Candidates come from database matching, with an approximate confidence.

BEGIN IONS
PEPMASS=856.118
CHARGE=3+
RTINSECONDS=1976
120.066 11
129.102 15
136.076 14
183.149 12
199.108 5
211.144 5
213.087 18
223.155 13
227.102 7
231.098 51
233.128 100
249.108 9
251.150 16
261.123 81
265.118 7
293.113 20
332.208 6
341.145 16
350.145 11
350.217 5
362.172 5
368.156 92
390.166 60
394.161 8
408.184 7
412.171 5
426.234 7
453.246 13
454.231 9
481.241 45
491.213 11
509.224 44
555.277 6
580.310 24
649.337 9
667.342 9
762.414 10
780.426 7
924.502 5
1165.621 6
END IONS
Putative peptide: TEHIVSLKEQKPENITPIPYET
Probability correct: 0.99
Not ruled out: n/a
Mods: none; Theoretical neutral mass: 2565.3326 Da; Matched intensity: 96%; Backbone bonds with an ion: 12 of 21; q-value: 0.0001; Protein: 60S ribosomal protein L21-A (AA0117_g11844, A0A177E366); Location: 137-158; Cleavage: one end was not made by the enzyme
Marked peaks: 120.066 y1, 136.076 immonium Y, 183.149 int PI-CO, 199.108 int TP, 211.144 int PI, 213.087 b2-H2O, 223.155 int HI-CO, 227.102 int PE, 231.098 b2, 233.128 int PY-CO, 249.108 y2, 251.150 int HI, 261.123 int PY, 265.118 int YE-CO, 293.113 int YE, 341.145 int PEN, 350.145 b3-H2O, 350.217 int HIV, 368.156 b3, 390.166 int PYE, 394.161 y3-H2O, 412.171 y3, 426.234 int NITP, 453.246 a4, 454.231 int PENI, 481.241 b4, 491.213 y4-H2O, 509.224 y4, 555.277 int PENIT, 580.310 b5, 649.337 b6-H2O, 667.342 b6, 762.414 b7-H2O, 780.426 b7, 924.502 b16 2+, 1165.621 b10

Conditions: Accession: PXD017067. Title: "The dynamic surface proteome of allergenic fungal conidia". The sample: organism: Alternaria alternata; material: resting conidia. The protein sample was treated with trypsin for digestion. Acquisition instrument: Q Exactive.